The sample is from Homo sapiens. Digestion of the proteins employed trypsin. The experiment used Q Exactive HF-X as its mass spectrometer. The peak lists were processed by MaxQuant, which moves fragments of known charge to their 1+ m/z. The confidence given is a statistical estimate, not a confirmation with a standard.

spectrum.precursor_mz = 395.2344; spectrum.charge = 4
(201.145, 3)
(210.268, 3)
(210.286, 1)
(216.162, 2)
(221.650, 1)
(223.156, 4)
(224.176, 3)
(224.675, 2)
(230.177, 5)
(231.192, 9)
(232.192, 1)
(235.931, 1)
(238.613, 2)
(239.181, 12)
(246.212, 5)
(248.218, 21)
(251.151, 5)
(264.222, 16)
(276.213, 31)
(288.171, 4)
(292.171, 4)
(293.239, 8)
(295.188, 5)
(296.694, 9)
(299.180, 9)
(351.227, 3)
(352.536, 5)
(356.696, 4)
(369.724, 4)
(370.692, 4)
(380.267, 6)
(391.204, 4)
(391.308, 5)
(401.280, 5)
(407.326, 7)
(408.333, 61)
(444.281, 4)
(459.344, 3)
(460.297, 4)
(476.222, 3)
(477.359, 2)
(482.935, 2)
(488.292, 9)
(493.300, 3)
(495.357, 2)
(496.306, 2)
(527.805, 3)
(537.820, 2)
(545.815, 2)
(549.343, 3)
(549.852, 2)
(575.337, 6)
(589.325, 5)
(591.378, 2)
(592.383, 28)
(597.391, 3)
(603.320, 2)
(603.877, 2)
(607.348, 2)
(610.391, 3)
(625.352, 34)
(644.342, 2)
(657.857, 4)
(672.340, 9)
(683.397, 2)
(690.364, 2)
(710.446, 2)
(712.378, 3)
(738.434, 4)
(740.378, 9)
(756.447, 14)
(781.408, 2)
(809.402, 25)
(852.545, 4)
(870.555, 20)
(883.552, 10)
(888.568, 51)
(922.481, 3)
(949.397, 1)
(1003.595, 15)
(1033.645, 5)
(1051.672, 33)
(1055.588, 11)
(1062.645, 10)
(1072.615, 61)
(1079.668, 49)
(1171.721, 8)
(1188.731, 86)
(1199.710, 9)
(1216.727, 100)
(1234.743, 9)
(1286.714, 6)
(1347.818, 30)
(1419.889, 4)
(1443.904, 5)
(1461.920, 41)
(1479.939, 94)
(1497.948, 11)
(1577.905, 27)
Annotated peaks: 264.222 (y(2) +IK[+4.0251]); 401.280 (y(3) +H); 201.145 (y(3) 2+); 597.391 (y(5) +PV); 380.267 (y(6) 2+ +R[+6.0201]); 888.568 (y(7) +E); 1003.595 (y(8) +D); 276.213 (b(2) +R[+6.0201]L); 408.333 (b(3) +K[+4.0251]); 575.337 (b(4) +S[+79.9663]); 288.171 (b(4) 2+); 690.364 (b(5) +D); 589.325 (b(9) 2+); 657.857 (b(10) 2+ +H); 246.212 (y(2)-H2O); 870.555 (y(7)-H2O); 493.300 (y(8)-H2O 2+); 1072.615 (y(9)-H3PO4); 391.308 (b(3)-NH3); 477.359 (b(4)-H3PO4); 239.181 (b(4)-H3PO4 2+); 592.383 (b(5)-H3PO4); 672.340 (b(5)-H2O); 296.694 (b(5)-H3PO4 2+); 883.552 (b(7)-H3PO4); 1079.668 (b(9)-H3PO4); 1216.727 (b(10)-H3PO4); 248.218 (a(2)); 223.156 (int(HI-CO)); 251.151 (int(HI)); 292.171 (int(ER[+6.0201])); 488.292 (int(ER[+6.0201]PV)); 496.306 (int(R[+6.0201]PVH))
Possible peptides: {"R[+6.0201]LK[+4.0251]S[+79.9663]DER[+6.0201]PVHIK[+4.0251]": "confident, 99%"}
Modified residues: a heavy SILAC label on R1, a SILAC label on K3, phosphorylation on S4, a heavy SILAC label on R7 and a SILAC label on K12; Precursor mass error: -0.5 ppm; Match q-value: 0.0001; Protein: E3 ubiquitin-protein ligase TRIM33 (TRIM33, Q9UPN9); Residues: 1116-1127